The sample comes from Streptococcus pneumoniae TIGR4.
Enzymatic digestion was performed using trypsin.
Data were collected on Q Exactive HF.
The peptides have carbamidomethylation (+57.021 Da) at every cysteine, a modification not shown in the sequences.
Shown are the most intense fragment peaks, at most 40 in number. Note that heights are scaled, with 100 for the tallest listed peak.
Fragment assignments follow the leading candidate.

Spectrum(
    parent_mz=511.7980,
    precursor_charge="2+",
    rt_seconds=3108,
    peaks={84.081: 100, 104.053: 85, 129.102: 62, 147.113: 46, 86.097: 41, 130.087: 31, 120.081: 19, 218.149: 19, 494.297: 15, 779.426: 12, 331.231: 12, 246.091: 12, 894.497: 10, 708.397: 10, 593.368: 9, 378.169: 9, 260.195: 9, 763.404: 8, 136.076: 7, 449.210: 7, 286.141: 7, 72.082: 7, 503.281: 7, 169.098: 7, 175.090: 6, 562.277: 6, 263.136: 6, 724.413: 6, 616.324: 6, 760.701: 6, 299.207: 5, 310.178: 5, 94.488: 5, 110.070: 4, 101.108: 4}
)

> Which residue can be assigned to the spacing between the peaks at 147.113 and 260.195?
Between the peaks lies a gap of 113.082, matching leucine or isoleucine (L/I), for which the residue mass is 113.084.

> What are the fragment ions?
[(147.11, "y1"), (260.20, "y2"), (494.30, "y4"), (894.50, "y8"), (299.21, "b3"), (616.32, "b6"), (763.40, "b7"), (129.10, "y1-H2O"), (130.09, "y1-NH3"), (169.10, "b2-NH3"), (101.11, "a1"), (503.28, "precursor-NH3 2+"), (84.08, "Imm-K-NH3"), (86.10, "Imm-L/I"), (120.08, "Imm-F")]

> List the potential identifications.
KGLTESFIK - almost certain, 99%
Likely also present: GGMADVYLAK/2 at m/z 512.76, with y2 218.15, b3 246.09, y5 593.37, y6 708.40, y7 779.43